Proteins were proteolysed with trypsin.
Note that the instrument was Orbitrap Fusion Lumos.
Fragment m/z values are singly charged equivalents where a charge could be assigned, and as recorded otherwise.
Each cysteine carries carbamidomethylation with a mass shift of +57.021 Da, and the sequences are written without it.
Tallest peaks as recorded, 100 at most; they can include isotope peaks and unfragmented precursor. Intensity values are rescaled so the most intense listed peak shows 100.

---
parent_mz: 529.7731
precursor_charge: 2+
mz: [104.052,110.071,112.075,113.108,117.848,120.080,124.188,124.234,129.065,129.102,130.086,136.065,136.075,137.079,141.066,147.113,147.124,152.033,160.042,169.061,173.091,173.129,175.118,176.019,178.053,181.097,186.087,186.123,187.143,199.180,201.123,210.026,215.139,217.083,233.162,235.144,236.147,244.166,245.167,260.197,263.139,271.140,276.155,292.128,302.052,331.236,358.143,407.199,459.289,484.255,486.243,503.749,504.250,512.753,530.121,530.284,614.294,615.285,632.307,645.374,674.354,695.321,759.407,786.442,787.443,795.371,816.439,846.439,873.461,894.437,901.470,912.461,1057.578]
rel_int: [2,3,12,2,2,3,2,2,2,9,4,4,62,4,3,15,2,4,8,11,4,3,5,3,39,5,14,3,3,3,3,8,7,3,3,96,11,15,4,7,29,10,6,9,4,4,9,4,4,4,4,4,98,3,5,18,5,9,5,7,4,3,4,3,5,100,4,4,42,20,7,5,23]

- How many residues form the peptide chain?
  10 residues.

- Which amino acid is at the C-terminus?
  That is lysine (K).

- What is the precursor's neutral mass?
  It is 1057.532 Da, since (m/z − 1.00728) × 2 gives that value.

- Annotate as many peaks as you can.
  129.102 = y1-H2O, 130.086 = y1-NH3, 147.113 = y1, 169.061 = b2-NH3, 186.087 = b2, 260.197 = y2, 331.236 = y3, 459.289 = y4, 645.374 = y5, 759.407 = y6, 816.439 = y7, 873.461 = y8

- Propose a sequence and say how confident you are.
  1. GQGGNWQALK, 99%

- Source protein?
  Suppressor of SWI4 1 homolog (Ppan, Q91YU8), residues 432 to 441.

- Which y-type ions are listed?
  y1, y2, y3, y4, y5, y6, y7 and y8.

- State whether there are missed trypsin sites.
  None.